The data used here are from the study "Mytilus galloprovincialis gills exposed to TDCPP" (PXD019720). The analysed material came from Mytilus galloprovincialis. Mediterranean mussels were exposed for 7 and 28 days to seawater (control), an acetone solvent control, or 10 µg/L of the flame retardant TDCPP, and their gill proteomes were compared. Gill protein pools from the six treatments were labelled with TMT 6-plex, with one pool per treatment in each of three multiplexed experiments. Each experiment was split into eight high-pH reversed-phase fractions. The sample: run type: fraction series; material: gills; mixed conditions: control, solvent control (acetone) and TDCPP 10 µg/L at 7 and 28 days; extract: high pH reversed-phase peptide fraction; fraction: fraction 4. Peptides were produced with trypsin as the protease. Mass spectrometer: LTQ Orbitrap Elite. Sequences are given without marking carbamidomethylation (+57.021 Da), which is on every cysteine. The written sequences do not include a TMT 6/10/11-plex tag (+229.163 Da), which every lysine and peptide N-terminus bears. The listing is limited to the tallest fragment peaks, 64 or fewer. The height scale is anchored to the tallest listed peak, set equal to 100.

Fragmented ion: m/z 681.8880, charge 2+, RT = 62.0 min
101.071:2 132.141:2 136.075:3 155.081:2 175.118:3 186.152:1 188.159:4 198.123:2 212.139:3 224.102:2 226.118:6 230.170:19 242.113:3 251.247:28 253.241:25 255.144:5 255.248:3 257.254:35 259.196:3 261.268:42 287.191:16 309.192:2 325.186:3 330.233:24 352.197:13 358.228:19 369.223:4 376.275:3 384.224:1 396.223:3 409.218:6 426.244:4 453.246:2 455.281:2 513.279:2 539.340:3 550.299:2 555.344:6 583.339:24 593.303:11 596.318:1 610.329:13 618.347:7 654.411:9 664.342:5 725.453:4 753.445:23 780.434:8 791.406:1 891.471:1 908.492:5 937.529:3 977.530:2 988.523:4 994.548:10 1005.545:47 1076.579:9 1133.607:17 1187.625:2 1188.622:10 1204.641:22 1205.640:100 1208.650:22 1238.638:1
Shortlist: {"GAPQVAPSGPPR": "99%"}
Mods: only the fixed ones
Formula: C57[13C]4H100N17[15N]O17
Share of listed intensity explained: 46%
Cleavages seen: 9 of 11
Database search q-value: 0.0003
Protein: SAM domain-containing protein (MGAL_10B024937, A0A8B6DPV0)
Observed mass: 1361.761 Da
Order taken from the database: V5-A6
Matched peaks:
- 175.118: y1
- 369.223: y3
- 426.244: y4
- 513.279: y5
- 610.329: y6
- 780.434: y8
- 908.492: y9
- 1005.545: y10
- 1076.579: y11
- 287.191: b1
- 358.228: b2
- 455.281: b3
- 583.339: b4
- 753.445: b6
- 937.529: b8
- 994.548: b9
- 255.144: y2-NH3
- 352.197: y3-NH3
- 409.218: y4-NH3
- 593.303: y6-NH3
- 664.342: y7-NH3
- 891.471: y9-NH3
- 988.523: y10-NH3
- 977.530: b9-NH3
- 259.196: a1
- 330.233: a2
- 555.344: a4
- 725.453: a6
- 224.102: PSG-H2O internal
- 242.113: PSG internal
- 325.186: PQV internal
- 396.223: APQV internal
- 101.071: immonium Q
- 230.170: tag ion